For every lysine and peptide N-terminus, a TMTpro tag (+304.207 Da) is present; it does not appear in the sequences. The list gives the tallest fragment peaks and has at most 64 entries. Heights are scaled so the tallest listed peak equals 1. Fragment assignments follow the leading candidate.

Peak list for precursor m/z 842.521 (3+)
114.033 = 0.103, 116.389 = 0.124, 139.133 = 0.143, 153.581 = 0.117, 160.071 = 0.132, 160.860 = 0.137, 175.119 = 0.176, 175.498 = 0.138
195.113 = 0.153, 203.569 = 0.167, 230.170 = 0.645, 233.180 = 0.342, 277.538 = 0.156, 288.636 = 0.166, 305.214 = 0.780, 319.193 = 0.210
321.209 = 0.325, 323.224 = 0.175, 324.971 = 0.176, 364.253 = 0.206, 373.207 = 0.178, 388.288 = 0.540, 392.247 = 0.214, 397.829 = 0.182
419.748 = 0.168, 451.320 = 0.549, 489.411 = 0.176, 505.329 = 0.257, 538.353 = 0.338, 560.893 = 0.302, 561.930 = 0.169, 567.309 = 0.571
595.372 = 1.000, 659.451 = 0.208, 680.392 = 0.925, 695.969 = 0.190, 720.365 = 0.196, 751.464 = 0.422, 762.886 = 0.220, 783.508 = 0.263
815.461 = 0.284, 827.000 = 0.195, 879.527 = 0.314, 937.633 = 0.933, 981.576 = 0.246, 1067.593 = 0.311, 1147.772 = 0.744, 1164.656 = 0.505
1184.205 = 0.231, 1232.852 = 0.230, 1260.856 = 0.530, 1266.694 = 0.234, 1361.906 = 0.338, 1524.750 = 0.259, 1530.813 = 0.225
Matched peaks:
451.32 y_1 +K
538.35 y_2 +S
595.37 y_3 +G
751.46 y_5 +GV
879.53 y_7 +GA
1067.59 y_9 +ST
1164.66 y_10 +P
392.25 b_1 +S
505.33 b_2 +L
937.63 b_3 +K
1147.77 b_5 +PI
1260.86 b_6 +L
1361.91 b_7 +T
364.25 a_1
1232.85 a_6
305.21 cleaved tag
Best candidate: SLKPILTPSTGAGVGSK - near certain, 99%
PTMs: only the fixed ones | Calculated mass: 2524.5410 Da | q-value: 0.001 | Species: Mus musculus | Observed mass: 2524.541 Da | Termini: one end was not made by the enzyme

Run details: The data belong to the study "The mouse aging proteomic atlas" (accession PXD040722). The specimen is from Mus musculus. Sample conditions: strain: C57BL/6J; genotype: wild type; mixed in run: ages 6, 15, 24 and 30 months. Proteins were subjected to digestion with trypsin. These spectra were measured on Orbitrap Fusion Lumos.